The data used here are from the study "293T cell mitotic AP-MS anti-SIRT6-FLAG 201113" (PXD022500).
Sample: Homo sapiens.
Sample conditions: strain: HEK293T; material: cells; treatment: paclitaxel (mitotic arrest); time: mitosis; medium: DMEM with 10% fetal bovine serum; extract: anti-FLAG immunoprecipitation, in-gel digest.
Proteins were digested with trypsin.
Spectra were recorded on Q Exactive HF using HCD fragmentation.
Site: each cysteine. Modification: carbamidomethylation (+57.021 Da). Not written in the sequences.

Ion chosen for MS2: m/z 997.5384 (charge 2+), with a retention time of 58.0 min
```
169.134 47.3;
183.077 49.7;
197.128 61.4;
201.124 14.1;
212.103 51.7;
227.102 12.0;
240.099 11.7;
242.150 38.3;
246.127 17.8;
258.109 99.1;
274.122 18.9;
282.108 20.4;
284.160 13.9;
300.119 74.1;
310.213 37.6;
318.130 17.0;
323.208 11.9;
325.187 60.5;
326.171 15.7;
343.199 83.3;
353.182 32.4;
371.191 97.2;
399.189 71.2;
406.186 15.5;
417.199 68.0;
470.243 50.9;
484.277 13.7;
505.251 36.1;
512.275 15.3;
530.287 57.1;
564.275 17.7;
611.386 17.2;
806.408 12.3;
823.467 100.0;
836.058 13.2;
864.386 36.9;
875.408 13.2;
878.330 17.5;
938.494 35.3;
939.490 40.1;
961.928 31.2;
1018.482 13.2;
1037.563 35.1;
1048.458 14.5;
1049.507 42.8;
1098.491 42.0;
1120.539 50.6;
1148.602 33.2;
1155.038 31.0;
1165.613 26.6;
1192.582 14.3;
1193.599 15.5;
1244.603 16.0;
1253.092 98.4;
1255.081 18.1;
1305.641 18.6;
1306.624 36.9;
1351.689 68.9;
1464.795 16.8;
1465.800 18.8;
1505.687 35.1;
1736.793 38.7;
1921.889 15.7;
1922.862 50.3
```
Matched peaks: 823.467 (y7), 300.119 (b3-H2O), 399.189 (b4-H2O), 1351.689 (y11), 417.199 (b4), 530.287 (b5), 939.490 (b8-H2O), 938.494 (y8), 1037.563 (y9), 1148.602 (y10-NH3), 1165.613 (y10), 1465.800 (y12 isotope), 564.275 (int PDTHL), 611.386 (y5), 318.130 (b3), 1464.795 (y12), 512.275 (b5-H2O)
Peptide call: DTTVIIWQVDPDTHLLK
Match probability: 99%
Not ruled out: -
Modifications: none
Formula: C91H144N22O28
Calculated monoisotopic mass: 1993.0520 Da
Mass error: +5.1 ppm
Share of listed intensity explained: 31%
Backbone bonds with an ion: 9 of 16
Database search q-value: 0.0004
Organism: Homo sapiens
Measured neutral mass: 1993.062 Da